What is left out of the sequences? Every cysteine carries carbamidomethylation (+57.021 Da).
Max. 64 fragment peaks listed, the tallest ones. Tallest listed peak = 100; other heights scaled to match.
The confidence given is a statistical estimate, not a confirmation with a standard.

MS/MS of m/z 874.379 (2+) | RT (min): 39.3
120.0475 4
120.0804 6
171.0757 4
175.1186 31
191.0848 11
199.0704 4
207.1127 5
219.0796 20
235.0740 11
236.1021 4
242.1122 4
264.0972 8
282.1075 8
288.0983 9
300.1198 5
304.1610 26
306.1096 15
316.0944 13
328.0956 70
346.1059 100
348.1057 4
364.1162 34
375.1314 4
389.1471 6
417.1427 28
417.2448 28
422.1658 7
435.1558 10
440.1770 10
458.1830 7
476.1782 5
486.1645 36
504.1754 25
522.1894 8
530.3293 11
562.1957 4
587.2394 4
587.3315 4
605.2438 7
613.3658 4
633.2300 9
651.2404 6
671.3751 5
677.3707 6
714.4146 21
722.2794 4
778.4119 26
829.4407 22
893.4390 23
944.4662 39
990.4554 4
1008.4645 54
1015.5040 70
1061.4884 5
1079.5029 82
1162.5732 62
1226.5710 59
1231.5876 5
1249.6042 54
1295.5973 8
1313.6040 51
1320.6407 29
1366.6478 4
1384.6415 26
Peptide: ESM[Oxidation]ASFADDTM[Oxidation]IIER 99%
Monoisotopic mass: 1746.7441 Da
Backbone bonds with an ion: 12 of 14
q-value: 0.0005
From protein: Biotin carboxylase (lpg1829, Q5ZUG9)
Protein's organism: Legionella pneumophila
Neutral mass: 1746.743 Da
Fragment matches: b3-H2O (346.1059), y9 (1079.5029), y9-CH4SO (1015.5040), y10-CH4SO (1162.5732), y10 (1226.5710), y8 (1008.4645), y11-CH4SO (1249.6042), y11 (1313.6040), y8-CH4SO (944.4662), b3 (364.1162), y1 (175.1186), y12-CH4SO (1320.6407), y3 (417.2448), b4-H2O (417.1427), y2 (304.1610), y6 (778.4119), y12 (1384.6415), b5-H2O (504.1754), y7 (893.4390), y7-CH4SO (829.4407), y6-CH4SO (714.4146), int M[Oxidation]A (219.0796), int SM[Oxidation]A (306.1096), int SM[Oxidation] (235.0740), int M[Oxidation]A-CO (191.0848), y4 (530.3293), b4 (435.1558), y11-H2O (1295.5973), b5 (522.1894), imm F (120.0804), y5 (677.3707), b6-H2O (651.2404), y9-H2O (1061.4884), b3-CH4SO (300.1198), y5-CH4SO (613.3658), b2-H2O (199.0704), b7-H2O (722.2794), y8-H2O (990.4554)

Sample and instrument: Species listed for the study: Legionella pneumophila subsp. pneumophila and Legionella pneumophila subsp. pneumophila str. Philadelphia 1. StrepXT affinity purification, SDS-PAGE, gel band excision, digestion, LC-MS/MS on Orbitrap Exploris 240. Experimental condition: strain: Philadelphia 1 (ATCC 33152); extract: StrepXT affinity purification, SDS-PAGE gel band. Protein digestion was performed with trypsin. Acquisition instrument: Orbitrap Exploris 240.